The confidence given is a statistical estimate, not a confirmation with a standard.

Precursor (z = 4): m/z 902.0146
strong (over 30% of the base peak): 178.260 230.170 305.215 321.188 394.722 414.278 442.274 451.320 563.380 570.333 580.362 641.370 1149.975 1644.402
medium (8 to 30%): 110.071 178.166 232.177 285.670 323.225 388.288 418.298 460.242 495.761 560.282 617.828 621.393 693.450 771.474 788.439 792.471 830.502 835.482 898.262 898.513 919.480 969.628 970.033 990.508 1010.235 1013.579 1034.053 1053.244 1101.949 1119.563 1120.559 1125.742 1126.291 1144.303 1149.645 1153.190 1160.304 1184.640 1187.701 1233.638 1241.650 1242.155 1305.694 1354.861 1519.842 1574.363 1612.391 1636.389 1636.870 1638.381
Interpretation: (+304.21)-HQAFMAELASNK(+304.21)EWLDK(+304.21)IEK(+304.21)
Posterior probability: 99%
Could also be: none in contention
PTMs: a TMTpro tag on the N-terminus, a TMTpro tag on K12, a TMTpro tag on K17 and a TMTpro tag on K20 | Chemical formula: C139[13C]28H266N32[15N]8O44S | Theoretical neutral mass: 3604.0230 Da | Error: +1.8 ppm | Cleavages seen: 11 of 19 | From protein: Spectrin beta chain, non-erythrocytic 1 (Sptbn1, Q62261) | Location: 1316-1335
Peak annotations:
110.071,imm(H)
285.670,b2²⁺
305.215,whole tag
321.188,b3²⁺
394.722,b4²⁺
414.278,a1
442.274,b1
451.320,y1
460.242,b5²⁺
495.761,b6²⁺
560.282,b7²⁺
563.380,y4²⁺
570.333,b2
580.362,y2
641.370,b3
693.450,y3
788.439,b4
919.480,b5
990.508,b6
1119.563,b7
1120.559,b7 13C
1125.742,y4

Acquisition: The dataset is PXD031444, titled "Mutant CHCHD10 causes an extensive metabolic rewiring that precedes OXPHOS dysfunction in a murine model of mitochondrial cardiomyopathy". The sample material stems from Mus musculus. Experimental condition: material: heart. The protein sample was treated with trypsin for digestion. Spectra were acquired by HCD fragmentation; the instrument was Orbitrap Fusion Lumos.